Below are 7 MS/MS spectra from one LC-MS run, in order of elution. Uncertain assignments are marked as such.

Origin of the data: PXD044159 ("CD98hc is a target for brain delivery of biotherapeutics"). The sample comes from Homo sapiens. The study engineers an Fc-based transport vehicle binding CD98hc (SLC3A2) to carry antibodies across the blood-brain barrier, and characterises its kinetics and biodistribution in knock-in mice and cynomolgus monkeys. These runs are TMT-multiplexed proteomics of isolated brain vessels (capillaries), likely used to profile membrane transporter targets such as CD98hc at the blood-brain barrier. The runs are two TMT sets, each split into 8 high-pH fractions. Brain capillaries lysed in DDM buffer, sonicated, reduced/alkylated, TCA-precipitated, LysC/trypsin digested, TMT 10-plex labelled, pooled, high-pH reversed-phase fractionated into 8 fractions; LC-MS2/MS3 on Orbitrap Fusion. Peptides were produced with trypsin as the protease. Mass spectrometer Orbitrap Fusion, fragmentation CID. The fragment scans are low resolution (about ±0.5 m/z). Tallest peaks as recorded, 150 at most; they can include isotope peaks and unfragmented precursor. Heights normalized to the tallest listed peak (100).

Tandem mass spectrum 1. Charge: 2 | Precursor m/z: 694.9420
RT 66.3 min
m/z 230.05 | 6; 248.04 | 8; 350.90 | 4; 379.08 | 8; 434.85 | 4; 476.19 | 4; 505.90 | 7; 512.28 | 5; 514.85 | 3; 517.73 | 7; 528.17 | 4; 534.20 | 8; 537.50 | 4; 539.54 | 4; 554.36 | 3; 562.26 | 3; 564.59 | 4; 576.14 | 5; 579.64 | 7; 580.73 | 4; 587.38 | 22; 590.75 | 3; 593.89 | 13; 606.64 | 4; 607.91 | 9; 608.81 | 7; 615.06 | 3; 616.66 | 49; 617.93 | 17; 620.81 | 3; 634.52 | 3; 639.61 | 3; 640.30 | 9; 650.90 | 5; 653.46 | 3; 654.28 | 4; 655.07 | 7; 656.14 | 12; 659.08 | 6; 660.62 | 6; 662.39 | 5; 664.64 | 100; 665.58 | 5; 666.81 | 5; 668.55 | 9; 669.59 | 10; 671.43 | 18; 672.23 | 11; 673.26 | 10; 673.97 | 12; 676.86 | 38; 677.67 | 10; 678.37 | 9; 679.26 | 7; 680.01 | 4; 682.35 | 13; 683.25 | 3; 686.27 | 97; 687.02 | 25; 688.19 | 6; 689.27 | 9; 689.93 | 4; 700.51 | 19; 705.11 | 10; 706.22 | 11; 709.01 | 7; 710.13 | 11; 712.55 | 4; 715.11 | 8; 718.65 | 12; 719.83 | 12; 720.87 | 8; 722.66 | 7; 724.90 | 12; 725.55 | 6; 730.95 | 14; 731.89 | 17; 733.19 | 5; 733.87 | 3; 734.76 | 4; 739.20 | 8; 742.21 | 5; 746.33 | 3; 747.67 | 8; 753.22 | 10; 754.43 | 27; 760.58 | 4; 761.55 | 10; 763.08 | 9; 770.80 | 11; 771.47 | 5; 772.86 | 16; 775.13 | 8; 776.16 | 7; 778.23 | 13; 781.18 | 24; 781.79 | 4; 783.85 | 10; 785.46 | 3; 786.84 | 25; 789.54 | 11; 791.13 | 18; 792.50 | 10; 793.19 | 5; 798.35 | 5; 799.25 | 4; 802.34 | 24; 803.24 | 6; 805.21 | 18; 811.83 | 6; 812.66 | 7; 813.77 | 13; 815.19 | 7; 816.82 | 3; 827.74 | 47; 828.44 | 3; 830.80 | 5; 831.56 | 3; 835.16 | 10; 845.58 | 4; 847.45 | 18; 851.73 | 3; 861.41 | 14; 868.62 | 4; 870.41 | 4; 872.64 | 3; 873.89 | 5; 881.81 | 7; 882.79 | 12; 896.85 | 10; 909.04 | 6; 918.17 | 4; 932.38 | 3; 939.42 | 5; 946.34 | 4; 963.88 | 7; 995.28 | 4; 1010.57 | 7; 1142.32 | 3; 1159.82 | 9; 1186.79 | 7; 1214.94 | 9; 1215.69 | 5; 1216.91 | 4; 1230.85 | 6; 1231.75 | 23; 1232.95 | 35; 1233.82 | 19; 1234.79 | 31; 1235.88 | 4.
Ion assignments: y3 +GFR (379.08), y6 +PVN (689.27), y7 +L (802.34), b1 +[TMT6plex]-K[TMT6plex] (587.38), b2 +L (700.51), b5 +PVN (1010.57), b2-18 (682.35), parent-18^2 (686.27), b2-18 isotope (683.25), y7 isotope (803.24)
Match: [TMT6plex]-K[TMT6plex]LPVNGFR, 65%; alternatively anything else, 35%

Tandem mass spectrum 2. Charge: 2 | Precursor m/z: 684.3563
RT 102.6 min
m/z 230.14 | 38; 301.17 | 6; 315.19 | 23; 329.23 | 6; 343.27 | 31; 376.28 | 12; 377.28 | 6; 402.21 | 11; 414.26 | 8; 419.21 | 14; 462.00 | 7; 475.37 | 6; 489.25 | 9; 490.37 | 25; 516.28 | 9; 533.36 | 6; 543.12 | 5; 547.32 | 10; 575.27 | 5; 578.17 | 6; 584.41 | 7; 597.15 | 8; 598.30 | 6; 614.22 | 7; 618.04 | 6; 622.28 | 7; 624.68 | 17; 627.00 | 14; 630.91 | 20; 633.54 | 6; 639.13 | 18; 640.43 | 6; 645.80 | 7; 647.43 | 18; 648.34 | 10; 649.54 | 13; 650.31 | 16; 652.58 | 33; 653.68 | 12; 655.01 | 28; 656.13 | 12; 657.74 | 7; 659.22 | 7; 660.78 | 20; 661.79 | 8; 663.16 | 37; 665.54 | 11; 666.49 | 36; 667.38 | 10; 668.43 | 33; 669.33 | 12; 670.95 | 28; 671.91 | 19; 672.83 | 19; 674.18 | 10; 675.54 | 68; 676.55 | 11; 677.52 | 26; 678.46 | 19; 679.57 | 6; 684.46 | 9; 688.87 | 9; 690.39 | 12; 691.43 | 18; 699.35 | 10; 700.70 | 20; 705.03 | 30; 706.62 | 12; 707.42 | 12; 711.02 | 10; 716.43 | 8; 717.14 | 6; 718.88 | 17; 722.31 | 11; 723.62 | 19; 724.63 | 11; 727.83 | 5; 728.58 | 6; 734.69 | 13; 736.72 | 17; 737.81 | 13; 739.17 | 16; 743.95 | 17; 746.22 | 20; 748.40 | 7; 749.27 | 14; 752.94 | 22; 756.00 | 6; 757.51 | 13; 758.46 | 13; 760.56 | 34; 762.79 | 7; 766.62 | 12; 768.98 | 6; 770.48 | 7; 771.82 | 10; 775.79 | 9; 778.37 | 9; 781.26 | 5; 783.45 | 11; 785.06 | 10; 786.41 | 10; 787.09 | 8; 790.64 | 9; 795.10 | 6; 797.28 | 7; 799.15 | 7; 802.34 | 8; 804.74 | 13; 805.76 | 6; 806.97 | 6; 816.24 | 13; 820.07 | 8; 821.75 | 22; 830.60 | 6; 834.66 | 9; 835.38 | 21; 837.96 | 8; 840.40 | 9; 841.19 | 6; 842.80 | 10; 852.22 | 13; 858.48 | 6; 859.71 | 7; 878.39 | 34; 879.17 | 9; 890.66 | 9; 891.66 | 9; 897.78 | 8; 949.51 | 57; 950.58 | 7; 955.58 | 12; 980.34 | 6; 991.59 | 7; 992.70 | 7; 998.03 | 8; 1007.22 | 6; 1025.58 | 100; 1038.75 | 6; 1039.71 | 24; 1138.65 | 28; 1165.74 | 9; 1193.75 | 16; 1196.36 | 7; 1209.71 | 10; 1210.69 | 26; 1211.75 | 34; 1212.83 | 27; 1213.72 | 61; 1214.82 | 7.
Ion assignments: y3 +PFR (419.21), y4 +N (533.36), y7 +GC[Carbamidomethyl]Q (878.39), y8 +F (1025.58), b1 +[TMT6plex]-I (343.27), b2 +F (490.37), b3 +G (547.32), b4 +C[Carbamidomethyl] (707.42), b5 +Q (835.38), b6 +N (949.51), y3-17 (402.21), y4-17 (516.28), parent-18^2 (675.54), b6 isotope (950.58)
Match: [TMT6plex]-IFGC[Carbamidomethyl]QNPFR, 85%; alternatively anything else, 15%
Protein: Midasin (MDN1, Q9NU22) | Residues the ladder does not order: P7-R9

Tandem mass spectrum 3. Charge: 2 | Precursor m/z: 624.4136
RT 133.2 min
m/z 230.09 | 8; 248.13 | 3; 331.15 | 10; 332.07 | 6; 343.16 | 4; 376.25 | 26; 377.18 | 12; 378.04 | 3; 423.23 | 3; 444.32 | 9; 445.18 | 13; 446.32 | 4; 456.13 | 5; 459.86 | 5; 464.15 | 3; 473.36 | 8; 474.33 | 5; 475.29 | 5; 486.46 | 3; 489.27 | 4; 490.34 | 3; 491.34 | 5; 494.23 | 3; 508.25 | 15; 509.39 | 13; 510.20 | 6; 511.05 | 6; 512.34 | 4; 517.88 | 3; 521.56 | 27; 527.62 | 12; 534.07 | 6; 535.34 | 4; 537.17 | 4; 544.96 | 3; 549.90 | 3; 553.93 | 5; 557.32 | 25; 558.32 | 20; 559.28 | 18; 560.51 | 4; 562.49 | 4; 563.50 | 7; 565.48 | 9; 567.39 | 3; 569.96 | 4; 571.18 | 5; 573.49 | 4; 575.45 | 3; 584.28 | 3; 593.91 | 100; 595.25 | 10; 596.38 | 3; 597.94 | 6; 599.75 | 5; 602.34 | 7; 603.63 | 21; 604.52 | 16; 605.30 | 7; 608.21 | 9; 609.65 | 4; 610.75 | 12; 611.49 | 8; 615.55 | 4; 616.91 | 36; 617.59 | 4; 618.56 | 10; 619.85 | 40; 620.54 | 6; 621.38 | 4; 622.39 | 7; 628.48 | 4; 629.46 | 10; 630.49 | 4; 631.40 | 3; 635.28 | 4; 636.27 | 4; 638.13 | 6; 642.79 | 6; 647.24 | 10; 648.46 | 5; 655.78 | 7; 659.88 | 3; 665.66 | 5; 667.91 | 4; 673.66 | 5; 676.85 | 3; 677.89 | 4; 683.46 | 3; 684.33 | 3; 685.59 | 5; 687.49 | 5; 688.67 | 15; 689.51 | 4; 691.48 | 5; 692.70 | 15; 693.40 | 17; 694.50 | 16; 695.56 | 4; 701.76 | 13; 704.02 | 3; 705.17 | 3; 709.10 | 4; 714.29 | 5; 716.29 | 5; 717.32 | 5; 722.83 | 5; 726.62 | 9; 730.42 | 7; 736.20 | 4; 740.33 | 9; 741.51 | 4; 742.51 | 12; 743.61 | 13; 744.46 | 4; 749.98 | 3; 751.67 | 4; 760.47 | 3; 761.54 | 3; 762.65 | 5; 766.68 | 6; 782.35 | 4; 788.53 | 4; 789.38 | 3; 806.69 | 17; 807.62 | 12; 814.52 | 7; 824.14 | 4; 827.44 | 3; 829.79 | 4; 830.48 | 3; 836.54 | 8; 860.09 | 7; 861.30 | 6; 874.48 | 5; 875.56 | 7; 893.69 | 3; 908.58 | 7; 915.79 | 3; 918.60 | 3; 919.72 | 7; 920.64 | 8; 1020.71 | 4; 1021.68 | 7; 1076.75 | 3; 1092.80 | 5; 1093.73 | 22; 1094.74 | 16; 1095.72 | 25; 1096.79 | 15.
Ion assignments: -
Match: unidentified

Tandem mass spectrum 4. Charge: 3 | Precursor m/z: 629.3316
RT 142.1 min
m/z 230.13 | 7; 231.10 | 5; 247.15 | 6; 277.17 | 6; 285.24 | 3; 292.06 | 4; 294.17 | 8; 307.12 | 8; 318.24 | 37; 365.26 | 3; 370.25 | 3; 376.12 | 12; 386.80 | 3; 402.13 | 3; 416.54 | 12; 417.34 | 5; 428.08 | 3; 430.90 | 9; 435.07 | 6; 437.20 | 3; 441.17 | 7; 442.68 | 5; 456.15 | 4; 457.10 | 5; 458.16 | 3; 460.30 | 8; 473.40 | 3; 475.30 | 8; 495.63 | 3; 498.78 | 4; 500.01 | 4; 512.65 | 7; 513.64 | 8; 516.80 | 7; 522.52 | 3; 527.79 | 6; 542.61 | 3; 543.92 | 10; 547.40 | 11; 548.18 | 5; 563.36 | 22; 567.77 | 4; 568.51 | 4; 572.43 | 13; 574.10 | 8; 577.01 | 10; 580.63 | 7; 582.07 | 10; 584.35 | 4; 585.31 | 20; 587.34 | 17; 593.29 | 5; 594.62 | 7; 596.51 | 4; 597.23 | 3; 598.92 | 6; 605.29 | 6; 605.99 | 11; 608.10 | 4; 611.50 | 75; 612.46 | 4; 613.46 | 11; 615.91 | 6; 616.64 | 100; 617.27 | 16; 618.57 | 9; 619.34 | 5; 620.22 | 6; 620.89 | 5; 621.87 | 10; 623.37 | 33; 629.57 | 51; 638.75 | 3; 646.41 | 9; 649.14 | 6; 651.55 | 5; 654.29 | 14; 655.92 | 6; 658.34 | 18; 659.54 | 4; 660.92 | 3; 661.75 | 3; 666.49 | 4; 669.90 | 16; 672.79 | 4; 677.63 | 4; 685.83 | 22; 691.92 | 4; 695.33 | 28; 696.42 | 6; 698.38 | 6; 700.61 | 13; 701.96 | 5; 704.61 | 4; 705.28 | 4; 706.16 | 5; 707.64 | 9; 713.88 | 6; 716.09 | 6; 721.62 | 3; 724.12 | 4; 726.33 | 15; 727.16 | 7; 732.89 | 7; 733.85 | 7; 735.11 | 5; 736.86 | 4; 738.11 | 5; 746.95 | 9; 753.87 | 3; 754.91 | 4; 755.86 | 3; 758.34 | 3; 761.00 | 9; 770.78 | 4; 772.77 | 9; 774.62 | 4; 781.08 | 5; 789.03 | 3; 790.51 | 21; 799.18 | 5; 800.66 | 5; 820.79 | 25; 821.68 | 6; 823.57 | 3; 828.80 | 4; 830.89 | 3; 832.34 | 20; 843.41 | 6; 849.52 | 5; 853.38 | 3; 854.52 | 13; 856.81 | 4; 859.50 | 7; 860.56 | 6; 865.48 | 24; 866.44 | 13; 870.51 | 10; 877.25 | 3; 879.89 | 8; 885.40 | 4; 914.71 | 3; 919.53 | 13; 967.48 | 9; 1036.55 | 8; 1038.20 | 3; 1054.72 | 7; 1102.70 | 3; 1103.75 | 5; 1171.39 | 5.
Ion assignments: -
Match: unidentified

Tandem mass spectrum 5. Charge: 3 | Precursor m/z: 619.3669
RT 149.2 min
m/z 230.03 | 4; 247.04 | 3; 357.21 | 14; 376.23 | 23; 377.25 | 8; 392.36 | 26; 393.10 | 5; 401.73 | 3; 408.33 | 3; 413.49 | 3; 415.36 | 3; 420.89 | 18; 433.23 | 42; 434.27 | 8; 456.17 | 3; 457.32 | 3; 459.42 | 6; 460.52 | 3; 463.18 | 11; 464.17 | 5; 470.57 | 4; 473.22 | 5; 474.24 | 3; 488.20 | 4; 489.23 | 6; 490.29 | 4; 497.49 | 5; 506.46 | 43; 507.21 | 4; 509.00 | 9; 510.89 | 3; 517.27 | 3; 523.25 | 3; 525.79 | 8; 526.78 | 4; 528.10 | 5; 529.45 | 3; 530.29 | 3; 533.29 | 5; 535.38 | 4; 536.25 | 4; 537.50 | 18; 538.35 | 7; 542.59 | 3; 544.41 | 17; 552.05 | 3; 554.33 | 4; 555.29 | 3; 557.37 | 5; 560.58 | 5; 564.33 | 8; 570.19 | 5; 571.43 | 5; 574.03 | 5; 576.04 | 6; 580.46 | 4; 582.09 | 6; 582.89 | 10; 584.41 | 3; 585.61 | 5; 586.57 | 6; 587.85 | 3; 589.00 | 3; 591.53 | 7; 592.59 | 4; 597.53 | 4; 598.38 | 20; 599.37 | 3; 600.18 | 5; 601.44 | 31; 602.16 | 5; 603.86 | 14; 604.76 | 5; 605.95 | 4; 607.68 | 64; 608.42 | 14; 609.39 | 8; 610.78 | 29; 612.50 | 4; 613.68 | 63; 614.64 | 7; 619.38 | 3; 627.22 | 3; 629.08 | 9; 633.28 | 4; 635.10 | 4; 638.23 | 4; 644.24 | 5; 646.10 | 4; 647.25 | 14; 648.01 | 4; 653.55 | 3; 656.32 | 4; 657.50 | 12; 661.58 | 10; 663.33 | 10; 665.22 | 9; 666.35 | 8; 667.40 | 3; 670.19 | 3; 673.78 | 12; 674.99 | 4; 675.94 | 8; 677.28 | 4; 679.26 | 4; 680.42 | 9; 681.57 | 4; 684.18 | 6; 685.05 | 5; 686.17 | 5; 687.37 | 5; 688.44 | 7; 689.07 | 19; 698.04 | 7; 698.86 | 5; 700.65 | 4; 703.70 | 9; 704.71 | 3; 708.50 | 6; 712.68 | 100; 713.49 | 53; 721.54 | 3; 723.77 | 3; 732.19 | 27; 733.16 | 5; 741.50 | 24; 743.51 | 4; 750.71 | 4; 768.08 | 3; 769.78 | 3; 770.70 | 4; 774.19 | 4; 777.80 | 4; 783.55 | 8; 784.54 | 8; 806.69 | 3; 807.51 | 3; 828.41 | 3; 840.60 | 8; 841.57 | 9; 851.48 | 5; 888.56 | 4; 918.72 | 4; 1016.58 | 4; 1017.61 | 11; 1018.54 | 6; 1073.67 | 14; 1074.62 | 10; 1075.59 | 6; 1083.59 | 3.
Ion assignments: y1 +K[TMT6plex] (376.23), y2 +G (433.23), y6 (783.55), y6^2 (392.36), y7 +G (840.60), y7^2 (420.89), y11^2 (680.42), b7 (1016.58), b7^2 (509.00), b8 +G (1073.67), b8^2 (537.50), b11^2 +PPG (663.33), b12^2 +V (712.68), b12-18^2 (703.70), b13-18^2 (732.19), parent-18^3 (613.68), y1 isotope (377.25), y2 isotope (434.27), b8 isotope (1074.62)
Match: [TMT6plex]-GPILC[Carbamidomethyl]FVGPPGVGK[TMT6plex], 75%; alternatively anything else, 25%

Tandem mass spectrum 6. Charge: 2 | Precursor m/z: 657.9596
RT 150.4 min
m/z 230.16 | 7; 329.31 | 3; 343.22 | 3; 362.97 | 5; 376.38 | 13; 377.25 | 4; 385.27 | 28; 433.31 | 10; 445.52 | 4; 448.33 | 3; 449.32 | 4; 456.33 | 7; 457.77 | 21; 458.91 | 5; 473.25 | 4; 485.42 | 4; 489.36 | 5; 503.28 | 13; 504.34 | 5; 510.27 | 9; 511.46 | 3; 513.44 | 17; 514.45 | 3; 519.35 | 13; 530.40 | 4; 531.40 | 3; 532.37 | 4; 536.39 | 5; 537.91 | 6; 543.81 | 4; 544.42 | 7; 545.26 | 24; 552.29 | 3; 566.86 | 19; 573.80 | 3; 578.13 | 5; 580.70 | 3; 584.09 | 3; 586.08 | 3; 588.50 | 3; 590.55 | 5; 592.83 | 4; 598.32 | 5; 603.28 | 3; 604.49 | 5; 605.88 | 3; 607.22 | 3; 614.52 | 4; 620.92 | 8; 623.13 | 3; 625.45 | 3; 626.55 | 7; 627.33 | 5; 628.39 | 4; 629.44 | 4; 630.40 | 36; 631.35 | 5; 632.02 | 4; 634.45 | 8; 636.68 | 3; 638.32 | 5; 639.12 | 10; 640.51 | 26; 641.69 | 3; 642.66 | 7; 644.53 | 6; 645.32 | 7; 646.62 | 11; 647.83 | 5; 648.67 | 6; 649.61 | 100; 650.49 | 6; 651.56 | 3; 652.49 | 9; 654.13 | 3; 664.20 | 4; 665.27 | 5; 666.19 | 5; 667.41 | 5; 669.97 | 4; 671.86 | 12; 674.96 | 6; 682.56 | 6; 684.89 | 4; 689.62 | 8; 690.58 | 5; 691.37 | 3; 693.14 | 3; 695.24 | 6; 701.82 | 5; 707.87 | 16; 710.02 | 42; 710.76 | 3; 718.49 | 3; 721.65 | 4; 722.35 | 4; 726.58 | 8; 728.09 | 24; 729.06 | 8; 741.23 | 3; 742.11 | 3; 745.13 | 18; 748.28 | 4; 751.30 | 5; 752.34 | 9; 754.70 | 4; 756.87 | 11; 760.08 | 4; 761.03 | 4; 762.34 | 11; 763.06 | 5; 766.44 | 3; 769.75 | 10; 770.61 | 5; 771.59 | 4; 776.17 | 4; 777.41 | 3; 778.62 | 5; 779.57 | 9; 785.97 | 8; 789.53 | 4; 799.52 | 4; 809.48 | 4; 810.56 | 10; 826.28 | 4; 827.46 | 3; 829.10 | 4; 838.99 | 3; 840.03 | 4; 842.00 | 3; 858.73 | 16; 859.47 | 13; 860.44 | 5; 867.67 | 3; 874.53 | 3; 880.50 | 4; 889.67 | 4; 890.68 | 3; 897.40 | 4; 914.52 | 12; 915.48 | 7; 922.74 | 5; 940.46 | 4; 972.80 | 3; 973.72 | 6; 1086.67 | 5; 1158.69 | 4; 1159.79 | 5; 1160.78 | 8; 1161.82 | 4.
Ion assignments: y1 +K[TMT6plex] (376.38), y2 +L (489.36), y3 +T (590.55), y4 +V (689.62), y6 +GI (859.47), y7 +I (972.80), b1 +[TMT6plex]-L (343.22), b2 +I (456.33), b3 +G (513.44), b4 +I (626.55), a3 (485.42), y1 isotope (377.25), b3 isotope (514.45), y4 isotope (690.58), y6 isotope (860.44)
Match: [TMT6plex]-LIGIVTLK[TMT6plex], 60%; alternatively anything else, 40%

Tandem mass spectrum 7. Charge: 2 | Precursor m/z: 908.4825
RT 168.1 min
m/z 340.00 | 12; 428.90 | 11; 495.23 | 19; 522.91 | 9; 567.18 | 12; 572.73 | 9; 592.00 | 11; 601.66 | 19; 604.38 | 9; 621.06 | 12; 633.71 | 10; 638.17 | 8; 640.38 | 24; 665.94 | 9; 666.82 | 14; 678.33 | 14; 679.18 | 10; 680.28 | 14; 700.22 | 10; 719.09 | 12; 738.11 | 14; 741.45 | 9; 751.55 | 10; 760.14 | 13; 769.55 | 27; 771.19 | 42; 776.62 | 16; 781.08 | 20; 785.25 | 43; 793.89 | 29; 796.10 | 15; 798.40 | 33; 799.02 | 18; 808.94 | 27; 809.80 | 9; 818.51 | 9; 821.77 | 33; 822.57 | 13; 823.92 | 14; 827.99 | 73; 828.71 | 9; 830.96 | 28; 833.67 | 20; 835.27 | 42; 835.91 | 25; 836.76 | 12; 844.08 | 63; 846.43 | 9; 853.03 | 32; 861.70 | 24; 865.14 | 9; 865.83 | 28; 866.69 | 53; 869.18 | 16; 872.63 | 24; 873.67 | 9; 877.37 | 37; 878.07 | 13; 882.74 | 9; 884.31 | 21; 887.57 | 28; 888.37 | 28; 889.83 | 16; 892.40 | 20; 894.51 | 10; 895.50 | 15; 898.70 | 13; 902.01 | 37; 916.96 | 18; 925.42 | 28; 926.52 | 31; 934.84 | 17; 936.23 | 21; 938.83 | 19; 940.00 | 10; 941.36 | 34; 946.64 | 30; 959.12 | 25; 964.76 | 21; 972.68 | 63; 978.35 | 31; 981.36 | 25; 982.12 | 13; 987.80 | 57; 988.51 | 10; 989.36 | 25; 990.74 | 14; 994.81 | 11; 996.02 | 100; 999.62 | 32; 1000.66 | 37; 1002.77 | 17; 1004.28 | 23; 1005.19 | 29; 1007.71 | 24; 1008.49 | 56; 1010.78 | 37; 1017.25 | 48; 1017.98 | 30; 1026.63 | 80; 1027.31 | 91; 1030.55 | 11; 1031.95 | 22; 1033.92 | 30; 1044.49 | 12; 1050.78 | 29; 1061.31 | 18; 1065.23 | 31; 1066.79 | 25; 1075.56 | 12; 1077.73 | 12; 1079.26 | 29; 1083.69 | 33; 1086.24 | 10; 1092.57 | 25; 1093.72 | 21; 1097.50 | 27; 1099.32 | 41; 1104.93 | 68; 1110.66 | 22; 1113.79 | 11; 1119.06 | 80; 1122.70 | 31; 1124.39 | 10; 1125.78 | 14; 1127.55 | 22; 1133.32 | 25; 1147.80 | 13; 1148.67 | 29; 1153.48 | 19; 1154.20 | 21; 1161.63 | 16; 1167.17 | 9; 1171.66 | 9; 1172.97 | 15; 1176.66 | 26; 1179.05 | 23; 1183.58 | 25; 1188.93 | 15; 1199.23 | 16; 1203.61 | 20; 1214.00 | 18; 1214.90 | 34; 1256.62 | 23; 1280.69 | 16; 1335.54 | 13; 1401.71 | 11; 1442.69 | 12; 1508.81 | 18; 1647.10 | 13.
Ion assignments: -
Match: not identified